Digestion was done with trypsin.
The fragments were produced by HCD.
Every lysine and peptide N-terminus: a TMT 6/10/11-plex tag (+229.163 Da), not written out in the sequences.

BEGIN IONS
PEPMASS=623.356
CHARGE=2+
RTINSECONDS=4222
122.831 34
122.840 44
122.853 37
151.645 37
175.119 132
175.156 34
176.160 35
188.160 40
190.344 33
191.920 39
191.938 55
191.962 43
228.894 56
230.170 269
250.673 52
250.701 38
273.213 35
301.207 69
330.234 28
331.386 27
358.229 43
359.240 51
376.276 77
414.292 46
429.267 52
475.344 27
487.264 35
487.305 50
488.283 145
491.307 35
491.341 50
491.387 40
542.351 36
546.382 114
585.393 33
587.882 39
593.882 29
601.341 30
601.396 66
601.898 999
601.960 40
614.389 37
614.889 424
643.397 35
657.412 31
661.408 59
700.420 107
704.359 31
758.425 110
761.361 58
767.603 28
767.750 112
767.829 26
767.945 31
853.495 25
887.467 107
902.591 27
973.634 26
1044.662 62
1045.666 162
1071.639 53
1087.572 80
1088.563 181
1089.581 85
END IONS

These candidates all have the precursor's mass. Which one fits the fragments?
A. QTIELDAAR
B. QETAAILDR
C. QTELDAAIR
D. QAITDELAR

The answer is QAITDELAR, option D.

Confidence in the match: 99%
Labelled peaks: 175.119 y1; 230.170 intact tag; 330.234 a1; 358.229 b1; 359.240 y3; 429.267 b2; 488.283 y4; 542.351 b3; 643.397 b4; 704.359 y6; 758.425 b5; 887.467 b6